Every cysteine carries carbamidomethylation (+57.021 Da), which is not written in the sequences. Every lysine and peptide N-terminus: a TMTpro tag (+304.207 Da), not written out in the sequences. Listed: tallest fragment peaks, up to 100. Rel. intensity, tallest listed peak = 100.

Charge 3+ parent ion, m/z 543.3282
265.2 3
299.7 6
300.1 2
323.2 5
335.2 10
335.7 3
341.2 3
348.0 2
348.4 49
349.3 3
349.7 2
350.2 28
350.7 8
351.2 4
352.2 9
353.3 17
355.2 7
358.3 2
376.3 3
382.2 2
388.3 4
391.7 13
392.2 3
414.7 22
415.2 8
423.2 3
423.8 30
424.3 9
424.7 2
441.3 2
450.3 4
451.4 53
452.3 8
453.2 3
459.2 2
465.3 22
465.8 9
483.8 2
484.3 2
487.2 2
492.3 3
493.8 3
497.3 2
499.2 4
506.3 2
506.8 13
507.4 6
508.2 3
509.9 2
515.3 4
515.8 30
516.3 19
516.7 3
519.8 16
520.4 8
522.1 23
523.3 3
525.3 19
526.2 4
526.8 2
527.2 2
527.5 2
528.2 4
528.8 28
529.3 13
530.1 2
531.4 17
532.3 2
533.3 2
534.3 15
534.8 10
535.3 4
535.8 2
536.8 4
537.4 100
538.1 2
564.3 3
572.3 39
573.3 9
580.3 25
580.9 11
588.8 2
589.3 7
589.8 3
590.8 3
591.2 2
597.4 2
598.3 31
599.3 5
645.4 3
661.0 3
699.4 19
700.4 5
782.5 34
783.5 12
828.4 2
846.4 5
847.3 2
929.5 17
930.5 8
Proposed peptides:
- APVPLFTM[Oxidation]K	0.99
Modified residues: oxidation on M8; Molecular formula: C64[13C]14H128N12[15N]4O18S; Calculated monoisotopic mass: 1626.9664 Da; Mass error: -2.2 ppm; Matched intensity: 63%; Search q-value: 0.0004; Source protein: Kinesin-like protein KIF18B (KIF18B, Q86Y91); Precursor neutral mass: 1626.963 Da; Order not shown by the fragments: P2-V3
Peak assignments: b4++ = 335.2 | a1 = 348.4 | y3++ = 350.2 | b1 = 376.3 | b5++ = 391.7 | y4-H2O++ = 414.7 | y4++ = 423.8 | y1 = 451.4 | y1 13C = 452.3 | b6++ = 465.3 | b7-H2O++ = 506.8 | b7++ = 515.8 | y6-H2O++ = 519.8 | y6++ = 528.8 | precursor-H2O+++ = 537.4 | b3 = 572.3 | b3 13C = 573.3 | b8-H2O++ or y2-H2O = 580.3 | y2 = 598.3 | y2 13C = 599.3 | y3 = 699.4 | y3 13C = 700.4 | b5 = 782.5 | b5 13C = 783.5 | y4 = 846.4 | y4 13C = 847.3 | b6 = 929.5 | b6 13C = 930.5

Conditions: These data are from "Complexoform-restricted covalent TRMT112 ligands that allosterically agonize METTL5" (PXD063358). This sample is of Homo sapiens origin. Chemical proteomic (activity-based protein profiling) study of bicyclopyrrolidine acrylamide stereoprobes to find proteins they engage stereoselectively in human cancer cells, leading to a TRMT112 ligand that acts only in the METTL5 complex. These runs are fractions of one TMT multiplex from protein-directed ABPP in Ramos cells pretreated with non-alkyne competitors or DMSO and then with stereomatched alkyne probes. The sample: strain: Ramos; material: cells; extract: streptavidin enrichment of probe-labelled proteins (protein-directed ABPP); method: TMT multiplex, MS3, Orbitrap; multiplexed conditions: DMSO or competitors FWG-1A, FWG-1B, FWG-2A, FWG-2B (50 µM, 3 h) followed by alkyne probes FWG-3A, FWG-3B, FWG-4A, FWG-4B (10 µM, 1 h); fraction: 10. Digestion protease: trypsin. Fragmentation was carried out by CID. Fragments were measured at unit resolution, so match them within 0.5 m/z.